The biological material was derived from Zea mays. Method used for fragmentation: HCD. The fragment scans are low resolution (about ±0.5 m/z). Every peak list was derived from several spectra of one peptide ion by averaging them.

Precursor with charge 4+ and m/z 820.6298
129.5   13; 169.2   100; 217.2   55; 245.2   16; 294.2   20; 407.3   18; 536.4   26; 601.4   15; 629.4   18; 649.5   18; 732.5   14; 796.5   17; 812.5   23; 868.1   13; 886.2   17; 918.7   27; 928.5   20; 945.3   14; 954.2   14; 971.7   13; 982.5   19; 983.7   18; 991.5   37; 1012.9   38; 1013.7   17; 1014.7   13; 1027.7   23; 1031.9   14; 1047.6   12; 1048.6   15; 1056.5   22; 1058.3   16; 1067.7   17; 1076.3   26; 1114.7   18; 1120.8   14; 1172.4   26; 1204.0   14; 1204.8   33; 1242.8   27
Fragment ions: 294.2 is y2 +M(+15.99)K | 407.3 is y3 +L | 536.4 is y4 +E | 649.5 is y5 +I | 796.5 is y6 +F | 982.5 is y8 +GE | 1047.6 is y19^2+ | 1204.0 is y22^2+ +PES | 1012.9 is y27^3+ | 1056.5 is y28^3+ +M | 245.2 is b2 +LM | 1076.3 is b20^2+ | 1242.8 is b23^2+ +FGE | 217.2 is a2
Assignment: LMSLQYHPESSPGPHDSDTAFGEFIELM(+15.99)K 0.90
Backbone bonds with an ion: 11 of 28